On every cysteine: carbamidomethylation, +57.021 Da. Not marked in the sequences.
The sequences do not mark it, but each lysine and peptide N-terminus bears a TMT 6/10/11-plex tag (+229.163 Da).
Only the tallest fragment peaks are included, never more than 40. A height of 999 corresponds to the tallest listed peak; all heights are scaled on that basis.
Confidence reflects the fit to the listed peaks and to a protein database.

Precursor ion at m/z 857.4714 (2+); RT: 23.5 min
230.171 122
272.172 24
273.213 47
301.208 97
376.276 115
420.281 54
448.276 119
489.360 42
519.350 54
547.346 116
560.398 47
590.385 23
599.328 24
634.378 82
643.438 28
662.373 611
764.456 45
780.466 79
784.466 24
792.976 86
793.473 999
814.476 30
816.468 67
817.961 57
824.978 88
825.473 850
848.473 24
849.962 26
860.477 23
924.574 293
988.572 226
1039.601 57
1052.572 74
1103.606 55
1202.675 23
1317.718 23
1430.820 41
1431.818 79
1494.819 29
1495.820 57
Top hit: AFVDPTM(+15.99)M(+15.99)ALK
Confidence: 99%
Modified residues: oxidation on M7 and oxidation on M8; Calculated monoisotopic mass: 1712.9247 Da; Organism: Chlamydomonas reinhardtii; Measured neutral mass: 1712.928 Da
Identified fragments: 230.17 tag ion; 273.21 a1+; 301.21 b1+; 376.28 y1+; 420.28 a2+; 448.28 b2+; 489.36 y2+; 519.35 a3+; 547.35 b3+; 560.40 y3+; 634.38 a4+; 643.44 y4-CH4SO+; 662.37 b4+; 825.47 parent-CH4SO++; 848.47 parent-H2O++; 860.48 b6+; 988.57 y7-CH4SO+; 1052.57 y7+; 1103.61 y8-CH4SO+; 1202.68 y9-CH4SO+

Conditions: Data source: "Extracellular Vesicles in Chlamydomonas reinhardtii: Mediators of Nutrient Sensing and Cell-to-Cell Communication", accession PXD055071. Biological source: Chlamydomonas reinhardtii. Experimental condition: material: extracellular vesicles from culture medium. Digestion of the proteins employed trypsin. For these measurements the instrument was Orbitrap Fusion and fragmentation was done by HCD.